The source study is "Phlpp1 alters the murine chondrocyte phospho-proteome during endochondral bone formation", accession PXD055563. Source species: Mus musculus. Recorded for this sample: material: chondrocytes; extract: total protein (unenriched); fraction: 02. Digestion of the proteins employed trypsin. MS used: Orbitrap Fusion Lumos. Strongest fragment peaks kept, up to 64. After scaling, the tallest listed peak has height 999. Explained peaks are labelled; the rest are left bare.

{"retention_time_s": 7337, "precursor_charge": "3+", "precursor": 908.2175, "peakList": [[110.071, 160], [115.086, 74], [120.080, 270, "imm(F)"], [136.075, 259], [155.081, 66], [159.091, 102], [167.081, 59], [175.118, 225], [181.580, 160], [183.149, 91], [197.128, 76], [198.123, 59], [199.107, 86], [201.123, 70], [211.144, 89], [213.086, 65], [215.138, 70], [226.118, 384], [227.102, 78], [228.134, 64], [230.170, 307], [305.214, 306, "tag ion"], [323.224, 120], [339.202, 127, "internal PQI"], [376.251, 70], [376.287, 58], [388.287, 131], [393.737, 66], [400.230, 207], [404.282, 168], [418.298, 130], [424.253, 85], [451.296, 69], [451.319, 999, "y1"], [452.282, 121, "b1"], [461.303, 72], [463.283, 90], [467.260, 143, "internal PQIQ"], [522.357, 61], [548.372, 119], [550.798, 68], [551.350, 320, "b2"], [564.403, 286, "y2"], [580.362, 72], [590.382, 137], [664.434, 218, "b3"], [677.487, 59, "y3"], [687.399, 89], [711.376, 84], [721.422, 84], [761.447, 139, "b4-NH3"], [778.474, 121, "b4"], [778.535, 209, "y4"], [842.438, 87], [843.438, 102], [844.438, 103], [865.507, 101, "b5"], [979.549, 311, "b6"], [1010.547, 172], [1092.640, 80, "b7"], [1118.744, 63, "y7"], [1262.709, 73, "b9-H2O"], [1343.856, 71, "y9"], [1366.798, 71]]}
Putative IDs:
- [+304.2071]-FVLNSNITSVPQIQVTLLK[+304.2071]	99%
PTMs: a TMTpro tag on the N-terminus and a TMTpro tag on K19 | Formula: C113[13C]14H214N26[15N]4O34 | Share of listed intensity explained: 44% | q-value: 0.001 | Neutral mass: 2721.631 Da | Stretches of unproven order: T8-V10, P11-Q12, I13-V15